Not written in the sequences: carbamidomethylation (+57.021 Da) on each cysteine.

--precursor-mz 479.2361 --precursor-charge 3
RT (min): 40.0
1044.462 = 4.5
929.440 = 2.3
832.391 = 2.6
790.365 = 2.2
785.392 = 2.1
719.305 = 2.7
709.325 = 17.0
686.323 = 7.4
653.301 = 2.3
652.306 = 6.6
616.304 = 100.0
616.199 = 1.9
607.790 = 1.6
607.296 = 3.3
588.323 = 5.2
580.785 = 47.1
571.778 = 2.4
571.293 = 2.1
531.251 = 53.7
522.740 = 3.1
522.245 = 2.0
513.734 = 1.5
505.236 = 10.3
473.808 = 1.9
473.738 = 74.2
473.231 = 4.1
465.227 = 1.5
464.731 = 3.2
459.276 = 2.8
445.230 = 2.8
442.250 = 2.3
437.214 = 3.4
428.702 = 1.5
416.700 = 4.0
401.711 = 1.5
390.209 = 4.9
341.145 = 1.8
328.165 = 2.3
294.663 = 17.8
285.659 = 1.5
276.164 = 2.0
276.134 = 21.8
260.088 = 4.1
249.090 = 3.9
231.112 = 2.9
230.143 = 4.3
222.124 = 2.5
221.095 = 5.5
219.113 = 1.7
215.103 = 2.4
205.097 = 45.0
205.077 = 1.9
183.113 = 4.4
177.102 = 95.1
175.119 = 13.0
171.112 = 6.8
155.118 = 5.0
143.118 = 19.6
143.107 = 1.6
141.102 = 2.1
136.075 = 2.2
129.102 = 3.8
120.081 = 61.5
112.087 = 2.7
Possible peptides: {"GFAVDGSVDEQRR": "99%"}
Monoisotopic mass: 1434.6852 Da | Error: +0.9 ppm | Backbone bonds with an ion: 9 of 12 | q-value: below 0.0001 | Residues whose order the peaks leave open: G1-F2, V8-D9, Q11-R12
Peaks accounted for: 112.087 -> imm(R-NH3), 120.081 -> imm(F), 143.118 -> int AV-CO, 171.112 -> int AV, 175.119 -> y1, 177.102 -> a2, 205.097 -> b2, 215.103 -> int VD, 219.113 -> int FA, 230.143 -> y3 2+, 260.088 -> int DGS, 276.134 -> b3, 285.659 -> y4-H2O 2+, 294.663 -> y4 2+, 401.711 -> y6 2+, 442.250 -> y3-NH3, 445.230 -> y7 2+, 459.276 -> y3, 464.731 -> y8-H2O 2+, 465.227 -> y8-NH3 2+, 473.231 -> prec-H2O 3+, 473.738 -> y8 2+, 522.245 -> y9-H2O 2+, 522.740 -> y9-NH3 2+, 531.251 -> y9 2+, 571.293 -> y4-NH3, 571.778 -> y10-H2O 2+, 580.785 -> y10 2+, 588.323 -> y4, 607.296 -> y11-H2O 2+, 607.790 -> y11-NH3 2+, 616.304 -> y11 2+, 686.323 -> y5-NH3, 785.392 -> y6-NH3, 929.440 -> y8-NH3, 1044.462 -> y9-NH3

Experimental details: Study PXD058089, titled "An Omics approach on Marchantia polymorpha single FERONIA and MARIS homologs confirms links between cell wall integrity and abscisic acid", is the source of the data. The biological material was derived from Marchantia polymorpha. The proteins had been digested by trypsin. The mass spectrometer used was Q Exactive Plus, with HCD as the fragmentation method.